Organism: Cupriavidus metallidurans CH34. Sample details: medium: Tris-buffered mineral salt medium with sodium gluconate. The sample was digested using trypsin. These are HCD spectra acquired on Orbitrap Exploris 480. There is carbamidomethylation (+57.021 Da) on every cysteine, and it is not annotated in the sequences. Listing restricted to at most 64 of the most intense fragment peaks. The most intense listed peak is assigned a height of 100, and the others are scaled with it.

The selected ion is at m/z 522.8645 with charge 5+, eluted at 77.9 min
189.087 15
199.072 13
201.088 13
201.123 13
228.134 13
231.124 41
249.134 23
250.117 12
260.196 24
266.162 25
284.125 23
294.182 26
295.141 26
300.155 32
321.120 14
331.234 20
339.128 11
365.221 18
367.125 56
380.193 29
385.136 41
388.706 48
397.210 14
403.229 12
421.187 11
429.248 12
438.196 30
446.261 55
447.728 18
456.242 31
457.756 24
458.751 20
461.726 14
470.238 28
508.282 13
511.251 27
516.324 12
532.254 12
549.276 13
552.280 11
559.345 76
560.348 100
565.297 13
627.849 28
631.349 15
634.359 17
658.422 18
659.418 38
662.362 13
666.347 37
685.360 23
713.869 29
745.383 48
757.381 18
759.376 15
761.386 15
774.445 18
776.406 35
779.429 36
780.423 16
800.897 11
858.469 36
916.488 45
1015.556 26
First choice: KHPGELNYASSGN[-17.0265]GTVVHLTAEAFK - 70%; something else - 30%
Observed mass: 2609.286 Da
Peak annotations: 388.706 is b7^2, 916.488 is y8, 666.347 is y6, 779.429 is y7, 776.406 is b7, 300.155 is int GEL, 380.193 is b7-NH3^2, 713.869 is y14^2, 470.238 is b8^2, 627.849 is y12-H2O^2, 511.251 is int PGELN, 294.182 is y2, 1015.556 is y9, 266.162 is b2, 685.360 is y13^2, 284.125 is int PGE, 249.134 is b2-NH3, 458.751 is y8^2, 365.221 is y3, 757.381 is y15^2, 759.376 is b7-NH3, 461.726 is b8-NH3^2, 397.210 is int PGEL, 565.297 is y5, 508.282 is y9^2, 549.276 is b5, 662.362 is b6, 532.254 is b5-NH3, 800.897 is y16^2